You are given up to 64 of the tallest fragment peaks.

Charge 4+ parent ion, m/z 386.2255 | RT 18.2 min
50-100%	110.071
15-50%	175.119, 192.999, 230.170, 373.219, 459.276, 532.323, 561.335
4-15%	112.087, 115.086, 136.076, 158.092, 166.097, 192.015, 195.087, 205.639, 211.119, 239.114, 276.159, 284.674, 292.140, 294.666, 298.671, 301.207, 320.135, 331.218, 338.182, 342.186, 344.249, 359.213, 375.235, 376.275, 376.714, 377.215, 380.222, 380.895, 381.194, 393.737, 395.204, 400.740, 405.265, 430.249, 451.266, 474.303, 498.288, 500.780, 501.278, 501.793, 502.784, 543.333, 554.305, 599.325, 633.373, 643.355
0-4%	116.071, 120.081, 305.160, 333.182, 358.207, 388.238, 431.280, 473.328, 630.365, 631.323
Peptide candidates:
- [TMT6plex]-ASQDK[TMT6plex]HREL, strong, 95%
Calculated monoisotopic mass: 1540.8727 Da | Precursor mass error: +0.1 ppm | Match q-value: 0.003 | Protein: Acylcarnitine hydrolase (Ces2c, Q91WG0) | Location: 553-561 | Taxon: Mus musculus | Observed mass: 1540.873 Da
Peak labels: 554.305: y4 | 301.207: b1 +[TMT6plex]-A | 388.238: b2 +S | 631.323: b4 +QD | 498.288: b3-H2O | 110.071: imm(H) | 112.087: imm(R-NH3) | 230.170: cleaved tag

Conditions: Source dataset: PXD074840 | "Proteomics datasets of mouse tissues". Biological source: Mus musculus. Sample conditions: strain: C57BL/6N; sex: male and female mixed in TMT set. The protease used was trypsin. The instrument in this experiment was Orbitrap Exploris 240; ions were fragmented by HCD.